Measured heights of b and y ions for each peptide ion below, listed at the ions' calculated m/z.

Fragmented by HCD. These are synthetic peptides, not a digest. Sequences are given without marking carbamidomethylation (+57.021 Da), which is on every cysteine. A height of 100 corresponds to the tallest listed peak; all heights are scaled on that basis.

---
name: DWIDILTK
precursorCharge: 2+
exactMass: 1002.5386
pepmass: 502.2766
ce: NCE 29
MZ: [147.113, 248.160, 302.114, 351.723, 361.245, 415.198, 444.763, 474.329, 530.225, 589.356, 643.309, 702.440, 756.393, 888.519]
rel_int: [3.6, 13.9, 45.1, 0.8, 8.7, 1.8, 2.1, 11.5, 2.2, 41.3, 0.8, 100.0, 0.2, 0.6]
annotation: ["y1", "y2", "b2", "y6 2+", "y3", "b3", "y7 2+", "y4", "b4", "y5", "b5", "y6", "b6", "y7"]

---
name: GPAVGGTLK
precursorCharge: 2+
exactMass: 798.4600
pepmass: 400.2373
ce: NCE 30
MZ: [147.113, 155.081, 226.119, 260.197, 325.187, 361.245, 371.727, 382.208, 418.266, 475.287, 574.356, 645.393]
rel_int: [23.0, 67.5, 56.5, 12.6, 5.6, 4.9, 27.5, 3.9, 7.3, 79.8, 59.9, 100.0]
annotation: ["y1", "b2", "b3", "y2", "b4", "y3", "y8 2+", "b5", "y4", "y5", "y6", "y7"]

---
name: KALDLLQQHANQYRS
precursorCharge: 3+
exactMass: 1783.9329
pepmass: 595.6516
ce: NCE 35
MZ: [106.050, 200.139, 262.151, 313.223, 327.713, 425.214, 428.250, 438.210, 524.301, 541.334, 553.273, 559.819, 566.268, 616.841, 622.810, 654.419, 667.316, 679.352, 736.866, 738.353, 782.477, 793.408, 828.926, 875.412, 910.536, 1003.470, 1131.529, 1244.613]
rel_int: [2.3, 14.2, 7.1, 8.7, 2.9, 12.5, 8.2, 25.8, 10.7, 13.4, 14.3, 2.7, 11.0, 3.5, 31.7, 13.4, 59.9, 32.2, 24.7, 100.0, 11.1, 43.2, 41.0, 85.1, 12.8, 53.3, 36.0, 7.9]
annotation: ["y1", "b2", "y2", "b3", "b6 2+", "y3", "b4", "y7 2+", "b9 2+", "b5", "y4", "b10 2+", "y9 2+", "b11 2+", "y10 2+", "b6", "y5", "y11 2+", "y12 2+", "y6", "b7", "y13 2+", "y14 2+", "y7", "b8", "y8", "y9", "y10"]

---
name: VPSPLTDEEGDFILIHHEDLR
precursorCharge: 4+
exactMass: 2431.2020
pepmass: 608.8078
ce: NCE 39
MZ: [175.119, 197.128, 284.160, 288.203, 335.169, 381.213, 403.230, 403.699, 460.241, 494.297, 516.783, 532.273, 573.325, 595.345, 646.859, 669.331, 704.373, 710.372, 732.883, 806.390, 839.415, 919.474, 968.457, 1032.558, 1140.505, 1145.643]
rel_int: [10.5, 8.1, 5.7, 100.0, 8.1, 8.3, 6.3, 30.0, 9.9, 12.6, 19.8, 11.2, 10.5, 2.7, 7.9, 42.1, 1.1, 20.6, 8.6, 51.7, 12.2, 26.9, 1.1, 22.4, 4.7, 3.6]
annotation: ["y1", "b2", "b3", "y2", "y5 2+", "b4", "y3", "y6 2+", "y7 2+", "b5", "y8 2+", "y4", "y9 2+", "b6", "y10 2+", "y5", "y11 2+", "b7", "y12 2+", "y6", "b8", "y7", "b9", "y8", "b11", "y9"]

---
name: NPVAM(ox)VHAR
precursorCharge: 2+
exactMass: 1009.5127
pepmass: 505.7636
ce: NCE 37
MZ: [175.119, 212.103, 241.645, 246.156, 311.171, 315.163, 350.682, 382.208, 383.215, 400.216, 448.742, 482.283, 529.244, 628.312, 629.319, 700.356, 799.424, 896.477]
rel_int: [25.7, 23.1, 1.4, 21.4, 25.8, 3.8, 16.5, 6.0, 34.4, 6.7, 25.6, 46.8, 1.4, 1.0, 23.7, 100.0, 25.8, 1.6]
annotation: ["y1", "b2", "y4 2+", "y2", "b3", "y5 2+", "y6 2+", "b4", "y3", "y7 2+", "y8 2+", "y4", "b5", "b6", "y5", "y6", "y7", "y8"]

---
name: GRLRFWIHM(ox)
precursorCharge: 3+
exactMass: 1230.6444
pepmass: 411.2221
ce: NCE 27
MZ: [166.053, 214.130, 242.161, 303.112, 315.695, 408.735, 416.196, 465.277, 509.768, 533.807, 602.276, 749.344, 816.463, 929.547]
rel_int: [48.2, 2.4, 4.2, 6.8, 1.6, 14.1, 2.6, 54.5, 3.2, 100.0, 1.7, 1.1, 1.5, 5.3]
annotation: ["y1", "b2", "b4 2+", "y2", "b5 2+", "b6 2+", "y3", "b7 2+", "y7 2+", "b8 2+", "y4", "y5", "b6", "b7"]

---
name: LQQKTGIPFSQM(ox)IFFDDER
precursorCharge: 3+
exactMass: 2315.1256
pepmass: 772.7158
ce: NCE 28
MZ: [175.119, 242.150, 304.162, 370.208, 414.680, 419.188, 433.758, 498.303, 507.293, 534.215, 544.740, 550.809, 599.351, 608.769, 614.838, 652.285, 656.373, 681.284, 688.356, 744.898, 769.457, 774.345, 818.432, 828.352, 830.887, 941.436, 973.969, 1013.578, 1037.999, 1088.472, 1100.610, 1216.530, 1228.668, 1303.562, 1375.704, 1450.631, 1547.683]
rel_int: [7.0, 22.8, 29.8, 8.4, 1.4, 9.5, 4.8, 1.7, 3.6, 18.5, 6.9, 3.2, 4.5, 5.0, 8.8, 4.5, 11.8, 44.5, 28.8, 8.5, 79.9, 92.2, 3.3, 100.0, 1.6, 57.6, 5.7, 13.6, 13.2, 26.1, 6.8, 6.7, 4.2, 13.3, 1.3, 1.5, 4.1]
annotation: ["y1", "b2", "y2", "b3", "y6 2+", "y3", "b8 2+", "b4", "b9 2+", "y4", "y8 2+", "b10 2+", "b5", "y9 2+", "b11 2+", "y10 2+", "b6", "y5", "b12 2+", "b13 2+", "b7", "y12 2+", "b14 2+", "y6", "y13 2+", "y7", "y16 2+", "b9", "y17 2+", "y8", "b10", "y9", "b11", "y10", "b12", "y11", "y12"]

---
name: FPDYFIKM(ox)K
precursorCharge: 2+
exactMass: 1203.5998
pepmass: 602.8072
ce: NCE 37
MZ: [147.113, 245.128, 294.148, 341.701, 360.155, 422.243, 423.233, 480.747, 523.219, 529.273, 535.327, 670.287, 682.396, 783.371, 845.459, 911.466, 960.486, 1057.539]
rel_int: [36.5, 31.9, 100.0, 4.2, 47.0, 81.6, 23.2, 11.4, 84.4, 80.3, 45.6, 8.0, 43.3, 5.7, 41.6, 5.3, 48.8, 11.9]
annotation: ["y1", "b2", "y2", "y5 2+", "b3", "y3", "y6 2+", "y7 2+", "b4", "y8 2+", "y4", "b5", "y5", "b6", "y6", "b7", "y7", "y8"]

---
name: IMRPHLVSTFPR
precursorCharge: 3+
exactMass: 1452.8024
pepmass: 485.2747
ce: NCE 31
MZ: [175.119, 201.120, 245.132, 272.172, 318.176, 374.718, 401.233, 419.240, 424.252, 467.768, 498.286, 518.292, 520.288, 527.296, 605.346, 607.320, 635.345, 670.866, 706.388, 748.429, 819.472, 847.497, 1053.584]
rel_int: [5.3, 2.1, 0.9, 7.9, 45.6, 29.0, 6.8, 6.8, 6.5, 2.7, 0.8, 0.8, 16.2, 2.8, 11.2, 100.0, 98.8, 37.7, 61.4, 13.6, 9.9, 1.7, 3.4]
annotation: ["y1", "b3 2+", "b2", "y2", "b5 2+", "b6 2+", "b3", "y3", "b7 2+", "b8 2+", "b4", "b9 2+", "y4", "y9 2+", "y10 2+", "y5", "b5", "y11 2+", "y6", "b6", "y7", "b7", "y9"]

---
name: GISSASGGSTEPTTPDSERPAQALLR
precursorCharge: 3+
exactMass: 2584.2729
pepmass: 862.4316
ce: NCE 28
MZ: [171.113, 175.119, 258.145, 345.177, 416.214, 503.246, 570.828, 617.289, 676.868, 704.321, 727.392, 768.473, 777.915, 826.442, 890.963, 934.411, 941.487, 985.003, 1013.514, 1042.024, 1085.540, 1121.059, 1164.575]
rel_int: [2.8, 8.5, 15.7, 12.2, 9.6, 8.0, 10.6, 2.8, 18.1, 3.3, 4.3, 2.8, 3.2, 100.0, 20.5, 4.6, 27.7, 19.7, 32.5, 69.1, 78.9, 24.9, 28.5]
annotation: ["b2", "y1", "b3", "b4", "b5", "b6", "y10 2+", "b8", "y12 2+", "b9", "y13 2+", "y7", "y14 2+", "y15 2+", "y16 2+", "b11", "y17 2+", "y18 2+", "y19 2+", "y20 2+", "y21 2+", "y22 2+", "y23 2+"]

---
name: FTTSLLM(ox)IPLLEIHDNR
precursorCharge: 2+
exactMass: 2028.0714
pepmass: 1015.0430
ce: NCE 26
MZ: [175.119, 289.162, 404.189, 437.203, 541.248, 550.287, 654.332, 663.371, 683.861, 740.403, 783.374, 796.945, 810.407, 840.461, 890.985, 896.458, 923.491, 941.509, 1009.543, 1106.595, 1133.627, 1219.679, 1366.715, 1479.799, 1488.838, 1625.897]
rel_int: [2.3, 11.7, 5.3, 1.3, 13.0, 4.6, 7.8, 5.4, 1.0, 6.0, 11.0, 4.3, 14.1, 5.9, 10.0, 6.7, 15.3, 1.0, 2.9, 100.0, 1.2, 18.9, 15.8, 10.1, 1.2, 1.1]
annotation: ["y1", "y2", "y3", "b4", "y4", "b5", "y5", "b6", "y11 2+", "y12 2+", "y6", "y13 2+", "b7", "y14 2+", "y15 2+", "y7", "b8", "y16 2+", "y8", "y9", "b10", "y10", "y11", "y12", "b13", "b14"]

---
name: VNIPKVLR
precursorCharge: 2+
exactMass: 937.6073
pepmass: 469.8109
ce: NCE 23
MZ: [175.119, 214.119, 288.203, 306.713, 327.203, 363.255, 387.271, 420.277, 515.366, 612.419, 651.419, 725.503, 764.503, 839.546]
rel_int: [2.2, 60.2, 1.2, 5.6, 16.2, 15.4, 1.1, 12.6, 2.9, 100.0, 0.9, 11.5, 1.2, 3.1]
annotation: ["y1", "b2", "y2", "y5 2+", "b3", "y6 2+", "y3", "y7 2+", "y4", "y5", "b6", "y6", "b7", "y7"]

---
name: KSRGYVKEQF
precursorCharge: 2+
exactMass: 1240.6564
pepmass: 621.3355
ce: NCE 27
MZ: [166.086, 294.145, 410.245, 538.796, 551.282, 691.389, 819.484, 948.526]
rel_int: [7.6, 17.3, 8.5, 100.0, 11.4, 20.6, 51.8, 48.2]
annotation: ["y1", "y2", "b7 2+", "b9 2+", "y4", "b6", "b7", "b8"]

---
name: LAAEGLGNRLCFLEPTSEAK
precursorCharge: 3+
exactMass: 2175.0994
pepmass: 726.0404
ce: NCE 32
MZ: [147.113, 185.128, 218.150, 256.166, 385.208, 434.225, 442.230, 535.272, 632.325, 725.872, 726.378, 761.368, 782.893, 811.404, 867.946, 874.452, 896.457, 960.978, 996.496, 1021.520, 1032.015, 1181.551]
rel_int: [35.5, 90.5, 28.4, 31.3, 8.5, 18.0, 8.7, 6.8, 81.2, 44.6, 88.8, 16.4, 5.6, 58.6, 19.4, 13.9, 100.0, 49.7, 84.1, 7.6, 29.0, 8.1]
annotation: ["y1", "b2", "y2", "b3", "b4", "y4", "b5", "y5", "y6", "y12 2+", "b8", "y7", "y13 2+", "y14 2+", "y15 2+", "y8", "y16 2+", "y17 2+", "y18 2+", "y9", "y19 2+", "y10"]